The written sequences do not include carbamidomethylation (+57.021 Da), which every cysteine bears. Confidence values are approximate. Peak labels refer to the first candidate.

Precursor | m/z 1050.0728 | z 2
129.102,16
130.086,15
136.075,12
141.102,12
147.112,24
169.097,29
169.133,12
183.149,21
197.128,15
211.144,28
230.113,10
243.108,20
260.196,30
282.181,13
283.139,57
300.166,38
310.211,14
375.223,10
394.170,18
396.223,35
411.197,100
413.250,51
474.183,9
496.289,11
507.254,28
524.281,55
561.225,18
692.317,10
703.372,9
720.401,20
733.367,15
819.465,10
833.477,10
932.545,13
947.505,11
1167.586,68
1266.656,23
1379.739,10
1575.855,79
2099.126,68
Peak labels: 129.102 [y1-H2O]; 130.086 [y1-NH3]; 136.075 [imm Y]; 141.102 [int PA-CO]; 147.112 [y1]; 169.097 [int PA]; 169.133 [int PV-CO]; 183.149 [a2]; 197.128 [int PV]; 211.144 [b2]; 230.113 [int TQ]; 243.108 [int NQ]; 260.196 [y2]; 282.181 [b3]; 283.139 [int PAN]; 310.211 [int PVL]; 375.223 [y3]; 396.223 [b4]; 411.197 [int PANQ]; 474.183 [int TQED]; 496.289 [a5]; 507.254 [b5-NH3]; 524.281 [b5]; 703.372 [b7-NH3]; 720.401 [b7]; 733.367 [y6]; 932.545 [b9]; 947.505 [y8]; 1167.586 [y10]; 1266.656 [y11]; 1379.739 [y12]; 1575.855 [y14]; 2099.126 [precursor]
Best candidate: IPANQPVLVGYTLTQEDIK
Assignment confidence: uncertain, 50%
Other contenders: IPANQPVLVGYTLTQEDLK [uncertain, 50%]
Precursor neutral mass: 2098.131 Da

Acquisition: The protease here was trypsin. Note that the instrument was Q Exactive. Peaks come from MaxQuant's processed lists, in which most multiply charged fragments are given as 1+.